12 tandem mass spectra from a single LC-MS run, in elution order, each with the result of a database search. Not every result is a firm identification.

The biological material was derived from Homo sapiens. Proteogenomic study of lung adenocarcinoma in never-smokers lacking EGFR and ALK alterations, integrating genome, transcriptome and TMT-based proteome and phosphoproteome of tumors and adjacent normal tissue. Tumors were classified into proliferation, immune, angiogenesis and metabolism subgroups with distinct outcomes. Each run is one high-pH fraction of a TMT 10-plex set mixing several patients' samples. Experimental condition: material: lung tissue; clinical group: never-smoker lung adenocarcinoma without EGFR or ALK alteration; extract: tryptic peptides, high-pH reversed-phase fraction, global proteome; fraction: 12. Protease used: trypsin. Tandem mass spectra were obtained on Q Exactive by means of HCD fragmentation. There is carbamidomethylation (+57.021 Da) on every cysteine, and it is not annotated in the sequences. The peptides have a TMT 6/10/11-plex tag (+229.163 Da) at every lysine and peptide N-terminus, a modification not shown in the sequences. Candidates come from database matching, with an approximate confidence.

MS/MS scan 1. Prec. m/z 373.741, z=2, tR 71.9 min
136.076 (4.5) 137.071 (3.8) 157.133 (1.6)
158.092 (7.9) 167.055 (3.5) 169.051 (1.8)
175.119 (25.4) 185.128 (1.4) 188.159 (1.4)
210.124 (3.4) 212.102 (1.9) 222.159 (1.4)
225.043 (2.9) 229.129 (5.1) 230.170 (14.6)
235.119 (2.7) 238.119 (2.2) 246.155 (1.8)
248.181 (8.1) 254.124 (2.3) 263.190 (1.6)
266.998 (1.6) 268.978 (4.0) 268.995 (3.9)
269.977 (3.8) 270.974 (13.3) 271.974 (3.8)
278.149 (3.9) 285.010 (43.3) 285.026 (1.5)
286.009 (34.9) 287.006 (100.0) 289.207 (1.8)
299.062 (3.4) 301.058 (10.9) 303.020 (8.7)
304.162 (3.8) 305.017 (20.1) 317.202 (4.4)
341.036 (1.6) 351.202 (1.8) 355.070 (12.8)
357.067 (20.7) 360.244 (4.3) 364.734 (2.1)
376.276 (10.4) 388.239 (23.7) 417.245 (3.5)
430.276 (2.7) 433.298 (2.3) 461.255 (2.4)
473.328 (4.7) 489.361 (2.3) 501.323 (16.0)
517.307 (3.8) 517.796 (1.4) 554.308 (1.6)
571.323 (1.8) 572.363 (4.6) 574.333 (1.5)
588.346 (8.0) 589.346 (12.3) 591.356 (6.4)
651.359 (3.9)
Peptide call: unknown

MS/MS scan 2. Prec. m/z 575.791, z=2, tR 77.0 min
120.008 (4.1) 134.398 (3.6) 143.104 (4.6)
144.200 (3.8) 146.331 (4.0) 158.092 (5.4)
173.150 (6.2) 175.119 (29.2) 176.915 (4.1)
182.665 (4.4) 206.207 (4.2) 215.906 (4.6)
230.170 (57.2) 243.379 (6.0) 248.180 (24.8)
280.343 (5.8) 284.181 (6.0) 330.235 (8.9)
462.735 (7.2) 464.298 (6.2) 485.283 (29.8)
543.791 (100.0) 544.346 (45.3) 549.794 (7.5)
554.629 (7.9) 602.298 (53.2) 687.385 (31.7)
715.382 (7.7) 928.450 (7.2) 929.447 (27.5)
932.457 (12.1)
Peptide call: no peptide assigned

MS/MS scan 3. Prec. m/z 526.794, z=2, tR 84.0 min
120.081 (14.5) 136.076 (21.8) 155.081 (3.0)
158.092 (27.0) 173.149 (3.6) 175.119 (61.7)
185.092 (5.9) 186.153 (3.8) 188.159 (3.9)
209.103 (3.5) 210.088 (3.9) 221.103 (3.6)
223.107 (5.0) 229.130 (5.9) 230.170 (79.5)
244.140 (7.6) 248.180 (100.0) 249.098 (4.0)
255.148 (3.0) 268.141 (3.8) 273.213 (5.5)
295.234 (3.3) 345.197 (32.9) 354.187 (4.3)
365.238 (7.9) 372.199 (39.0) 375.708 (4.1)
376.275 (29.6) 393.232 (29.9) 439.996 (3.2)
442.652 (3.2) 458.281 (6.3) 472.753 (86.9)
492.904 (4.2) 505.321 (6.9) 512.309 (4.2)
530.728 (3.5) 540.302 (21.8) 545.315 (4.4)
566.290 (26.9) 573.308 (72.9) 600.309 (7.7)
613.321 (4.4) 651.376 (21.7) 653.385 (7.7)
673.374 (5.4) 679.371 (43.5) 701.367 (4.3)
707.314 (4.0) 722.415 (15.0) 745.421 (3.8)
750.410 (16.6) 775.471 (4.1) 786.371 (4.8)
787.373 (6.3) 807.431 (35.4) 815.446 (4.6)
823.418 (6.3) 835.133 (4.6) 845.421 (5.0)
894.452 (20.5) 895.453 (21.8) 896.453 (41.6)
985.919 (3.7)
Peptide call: unknown

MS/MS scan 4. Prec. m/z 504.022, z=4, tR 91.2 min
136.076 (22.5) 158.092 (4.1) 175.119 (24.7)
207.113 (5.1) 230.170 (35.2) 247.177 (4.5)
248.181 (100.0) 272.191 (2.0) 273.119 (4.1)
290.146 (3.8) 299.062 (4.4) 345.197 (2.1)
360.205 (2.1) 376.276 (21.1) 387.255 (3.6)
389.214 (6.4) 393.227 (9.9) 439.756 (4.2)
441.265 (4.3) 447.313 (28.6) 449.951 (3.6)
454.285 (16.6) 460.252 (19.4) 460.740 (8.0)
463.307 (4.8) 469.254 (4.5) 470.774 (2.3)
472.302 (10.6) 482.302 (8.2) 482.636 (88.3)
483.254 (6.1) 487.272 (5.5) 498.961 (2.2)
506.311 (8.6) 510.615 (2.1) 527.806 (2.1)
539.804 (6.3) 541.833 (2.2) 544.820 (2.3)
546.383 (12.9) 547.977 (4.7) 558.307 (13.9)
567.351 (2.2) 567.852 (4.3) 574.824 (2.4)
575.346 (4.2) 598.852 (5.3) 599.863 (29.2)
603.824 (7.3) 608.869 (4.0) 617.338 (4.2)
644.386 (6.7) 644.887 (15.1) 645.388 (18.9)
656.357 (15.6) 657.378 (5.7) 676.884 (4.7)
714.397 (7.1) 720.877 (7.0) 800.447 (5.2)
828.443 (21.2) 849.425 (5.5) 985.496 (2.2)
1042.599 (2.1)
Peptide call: YAHLSARPADEIAVDR
Confidence: fairly confident, 95%
Runners-up: none close
Share of listed intensity explained: 22%
Fragment ions: {"136.076": "immonium Y", "158.092": "y1-NH3+", "175.119": "y1+", "230.170": "intact tag", "273.119": "y2-NH3+", "290.146": "y2+", "389.214": "y3+", "393.227": "b1+", "460.252": "y4+", "656.357": "b10++", "720.877": "b11++", "985.496": "y9+"}

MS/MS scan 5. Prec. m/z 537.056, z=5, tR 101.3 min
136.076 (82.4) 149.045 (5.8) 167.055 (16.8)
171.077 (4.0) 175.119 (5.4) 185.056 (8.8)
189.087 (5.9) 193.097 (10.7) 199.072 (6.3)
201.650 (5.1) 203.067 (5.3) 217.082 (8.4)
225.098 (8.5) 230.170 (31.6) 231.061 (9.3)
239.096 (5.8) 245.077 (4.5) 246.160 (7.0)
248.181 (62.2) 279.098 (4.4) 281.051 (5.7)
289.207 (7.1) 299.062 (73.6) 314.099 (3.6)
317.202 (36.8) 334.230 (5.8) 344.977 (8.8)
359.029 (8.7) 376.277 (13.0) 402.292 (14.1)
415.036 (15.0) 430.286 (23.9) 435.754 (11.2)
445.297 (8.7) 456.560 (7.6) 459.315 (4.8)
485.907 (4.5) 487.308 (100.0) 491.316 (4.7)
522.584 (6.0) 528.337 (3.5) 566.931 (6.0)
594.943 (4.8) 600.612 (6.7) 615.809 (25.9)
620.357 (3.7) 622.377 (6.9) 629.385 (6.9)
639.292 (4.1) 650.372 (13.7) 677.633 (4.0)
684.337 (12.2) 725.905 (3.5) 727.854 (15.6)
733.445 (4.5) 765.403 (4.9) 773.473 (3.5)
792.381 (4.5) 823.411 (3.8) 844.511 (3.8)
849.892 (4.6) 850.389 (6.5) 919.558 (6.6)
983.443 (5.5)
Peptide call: unidentified

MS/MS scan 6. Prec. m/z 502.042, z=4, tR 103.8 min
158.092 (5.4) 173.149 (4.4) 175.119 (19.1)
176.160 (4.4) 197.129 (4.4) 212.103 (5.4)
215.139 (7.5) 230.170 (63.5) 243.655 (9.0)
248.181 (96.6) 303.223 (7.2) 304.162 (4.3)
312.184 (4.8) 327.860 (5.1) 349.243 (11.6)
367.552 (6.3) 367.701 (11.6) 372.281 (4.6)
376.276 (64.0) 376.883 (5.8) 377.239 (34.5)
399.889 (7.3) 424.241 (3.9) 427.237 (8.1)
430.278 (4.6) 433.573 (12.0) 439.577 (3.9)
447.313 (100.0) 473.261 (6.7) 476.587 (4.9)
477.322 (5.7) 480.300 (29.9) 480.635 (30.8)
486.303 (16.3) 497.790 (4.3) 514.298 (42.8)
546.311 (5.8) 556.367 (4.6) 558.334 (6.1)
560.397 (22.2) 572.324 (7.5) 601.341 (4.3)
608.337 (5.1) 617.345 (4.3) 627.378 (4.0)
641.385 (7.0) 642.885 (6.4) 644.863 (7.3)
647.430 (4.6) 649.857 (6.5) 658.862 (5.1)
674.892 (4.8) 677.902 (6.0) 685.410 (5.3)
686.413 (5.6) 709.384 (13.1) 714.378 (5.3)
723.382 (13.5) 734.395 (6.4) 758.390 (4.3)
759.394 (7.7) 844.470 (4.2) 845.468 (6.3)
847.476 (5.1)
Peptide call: no reliable match

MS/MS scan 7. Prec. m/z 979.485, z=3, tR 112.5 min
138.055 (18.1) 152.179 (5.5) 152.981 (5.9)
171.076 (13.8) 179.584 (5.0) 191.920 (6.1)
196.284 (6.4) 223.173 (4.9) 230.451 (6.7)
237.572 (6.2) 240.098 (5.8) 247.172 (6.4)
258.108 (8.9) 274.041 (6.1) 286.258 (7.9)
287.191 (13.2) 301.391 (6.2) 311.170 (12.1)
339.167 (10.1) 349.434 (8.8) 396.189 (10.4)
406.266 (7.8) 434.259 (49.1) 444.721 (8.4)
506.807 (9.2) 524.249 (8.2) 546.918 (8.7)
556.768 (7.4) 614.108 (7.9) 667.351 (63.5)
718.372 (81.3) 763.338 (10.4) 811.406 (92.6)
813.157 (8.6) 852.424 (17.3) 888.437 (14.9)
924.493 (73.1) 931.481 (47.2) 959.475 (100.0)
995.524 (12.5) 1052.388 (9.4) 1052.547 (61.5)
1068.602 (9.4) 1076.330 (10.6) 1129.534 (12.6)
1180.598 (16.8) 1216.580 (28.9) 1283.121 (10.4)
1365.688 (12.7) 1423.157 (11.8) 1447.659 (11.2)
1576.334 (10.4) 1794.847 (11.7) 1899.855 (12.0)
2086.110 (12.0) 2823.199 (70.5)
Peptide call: not identified

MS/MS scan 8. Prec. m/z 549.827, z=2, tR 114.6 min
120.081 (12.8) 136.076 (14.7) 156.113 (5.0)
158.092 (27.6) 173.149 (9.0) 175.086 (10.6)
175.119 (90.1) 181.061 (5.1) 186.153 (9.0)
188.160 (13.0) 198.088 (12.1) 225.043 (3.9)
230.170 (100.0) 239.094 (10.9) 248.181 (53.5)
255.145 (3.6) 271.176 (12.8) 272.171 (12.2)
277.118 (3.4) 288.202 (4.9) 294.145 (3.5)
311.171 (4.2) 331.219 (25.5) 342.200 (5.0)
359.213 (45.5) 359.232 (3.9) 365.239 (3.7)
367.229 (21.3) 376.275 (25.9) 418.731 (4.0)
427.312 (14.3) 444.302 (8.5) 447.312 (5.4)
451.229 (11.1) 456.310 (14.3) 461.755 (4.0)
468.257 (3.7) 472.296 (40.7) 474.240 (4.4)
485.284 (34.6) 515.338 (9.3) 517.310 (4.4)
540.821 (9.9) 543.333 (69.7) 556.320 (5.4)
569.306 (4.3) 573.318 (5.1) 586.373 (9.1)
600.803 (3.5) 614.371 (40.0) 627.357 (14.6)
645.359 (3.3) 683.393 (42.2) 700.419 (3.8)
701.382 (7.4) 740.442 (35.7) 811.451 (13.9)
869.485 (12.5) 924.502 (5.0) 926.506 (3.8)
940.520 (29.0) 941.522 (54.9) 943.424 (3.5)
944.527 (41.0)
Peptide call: none found

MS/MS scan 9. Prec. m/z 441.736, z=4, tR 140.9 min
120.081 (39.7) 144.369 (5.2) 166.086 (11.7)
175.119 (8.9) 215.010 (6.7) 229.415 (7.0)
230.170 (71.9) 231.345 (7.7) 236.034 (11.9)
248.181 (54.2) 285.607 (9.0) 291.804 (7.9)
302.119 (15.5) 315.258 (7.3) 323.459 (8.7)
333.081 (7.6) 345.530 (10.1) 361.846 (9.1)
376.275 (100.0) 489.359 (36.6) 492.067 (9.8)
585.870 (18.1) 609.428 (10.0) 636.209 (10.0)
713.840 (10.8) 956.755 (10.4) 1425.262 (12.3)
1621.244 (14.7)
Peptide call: no confident match

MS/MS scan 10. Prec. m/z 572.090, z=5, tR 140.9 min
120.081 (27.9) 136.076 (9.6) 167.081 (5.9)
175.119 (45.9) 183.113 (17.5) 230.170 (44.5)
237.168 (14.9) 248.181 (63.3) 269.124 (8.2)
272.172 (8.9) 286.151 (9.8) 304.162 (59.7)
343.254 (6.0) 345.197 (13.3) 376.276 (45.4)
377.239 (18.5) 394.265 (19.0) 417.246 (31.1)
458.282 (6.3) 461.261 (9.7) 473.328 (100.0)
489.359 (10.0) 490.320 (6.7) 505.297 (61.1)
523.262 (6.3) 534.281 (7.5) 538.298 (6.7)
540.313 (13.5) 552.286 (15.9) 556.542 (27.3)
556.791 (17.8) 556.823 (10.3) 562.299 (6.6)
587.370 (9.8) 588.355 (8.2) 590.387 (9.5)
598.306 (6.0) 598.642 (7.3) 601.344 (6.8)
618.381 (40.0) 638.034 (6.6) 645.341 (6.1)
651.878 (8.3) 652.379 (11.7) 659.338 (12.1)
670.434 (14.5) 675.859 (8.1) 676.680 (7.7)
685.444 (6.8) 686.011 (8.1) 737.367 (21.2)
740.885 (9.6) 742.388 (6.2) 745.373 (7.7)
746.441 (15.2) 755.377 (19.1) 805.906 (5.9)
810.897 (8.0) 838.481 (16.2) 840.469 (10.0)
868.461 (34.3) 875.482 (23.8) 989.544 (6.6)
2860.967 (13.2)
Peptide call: no peptide assigned

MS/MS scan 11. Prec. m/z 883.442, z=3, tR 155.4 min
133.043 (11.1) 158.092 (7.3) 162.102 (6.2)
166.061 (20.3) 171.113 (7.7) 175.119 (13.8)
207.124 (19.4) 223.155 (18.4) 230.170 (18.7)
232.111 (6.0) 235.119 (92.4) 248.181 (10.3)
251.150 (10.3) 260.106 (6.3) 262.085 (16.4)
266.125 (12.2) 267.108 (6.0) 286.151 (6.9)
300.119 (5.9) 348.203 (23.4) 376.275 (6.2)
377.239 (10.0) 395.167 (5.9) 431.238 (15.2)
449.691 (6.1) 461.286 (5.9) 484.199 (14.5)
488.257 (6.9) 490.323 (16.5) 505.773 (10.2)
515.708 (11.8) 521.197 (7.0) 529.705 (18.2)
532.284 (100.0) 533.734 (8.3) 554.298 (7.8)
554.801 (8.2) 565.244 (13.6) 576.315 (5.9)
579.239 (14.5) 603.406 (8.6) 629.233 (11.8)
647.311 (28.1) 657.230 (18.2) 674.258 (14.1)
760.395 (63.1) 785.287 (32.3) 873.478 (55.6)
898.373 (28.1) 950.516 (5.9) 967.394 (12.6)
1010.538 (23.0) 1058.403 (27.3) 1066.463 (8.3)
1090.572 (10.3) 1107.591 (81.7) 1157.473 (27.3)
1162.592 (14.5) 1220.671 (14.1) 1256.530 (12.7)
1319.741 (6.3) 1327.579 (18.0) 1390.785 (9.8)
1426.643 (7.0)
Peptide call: no peptide assigned

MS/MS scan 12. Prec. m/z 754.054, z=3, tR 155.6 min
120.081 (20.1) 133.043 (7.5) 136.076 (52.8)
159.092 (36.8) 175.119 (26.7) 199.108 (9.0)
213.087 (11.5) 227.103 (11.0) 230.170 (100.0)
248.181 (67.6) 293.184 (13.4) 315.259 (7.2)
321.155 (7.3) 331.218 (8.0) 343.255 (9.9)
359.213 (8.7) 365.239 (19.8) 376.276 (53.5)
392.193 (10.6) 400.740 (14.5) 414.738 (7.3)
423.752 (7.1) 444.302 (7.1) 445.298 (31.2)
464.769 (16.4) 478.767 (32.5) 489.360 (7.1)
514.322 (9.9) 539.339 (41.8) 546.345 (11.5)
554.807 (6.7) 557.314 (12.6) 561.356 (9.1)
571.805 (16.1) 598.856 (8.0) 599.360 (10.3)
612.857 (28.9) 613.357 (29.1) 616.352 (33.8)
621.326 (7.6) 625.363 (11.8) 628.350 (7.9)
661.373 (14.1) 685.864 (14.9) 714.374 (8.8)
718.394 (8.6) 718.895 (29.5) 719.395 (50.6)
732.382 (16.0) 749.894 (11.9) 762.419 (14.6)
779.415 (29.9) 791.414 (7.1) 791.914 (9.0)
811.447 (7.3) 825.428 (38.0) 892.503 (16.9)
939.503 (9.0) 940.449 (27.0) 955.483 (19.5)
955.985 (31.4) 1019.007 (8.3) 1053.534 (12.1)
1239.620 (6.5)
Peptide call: ITGDYLCSPEENIYK
Confidence: leaning, 75%
Runners-up: none close
Fragment ions: {"133.043": "immonium C(cam)", "136.076": "immonium Y", "230.170": "intact tag", "315.259": "a1+", "343.255": "b1+", "376.276": "y1+", "444.302": "b2+", "539.339": "y2+", "616.352": "b4+", "732.382": "y10-H2O++", "779.415": "b5+", "892.503": "b6+"}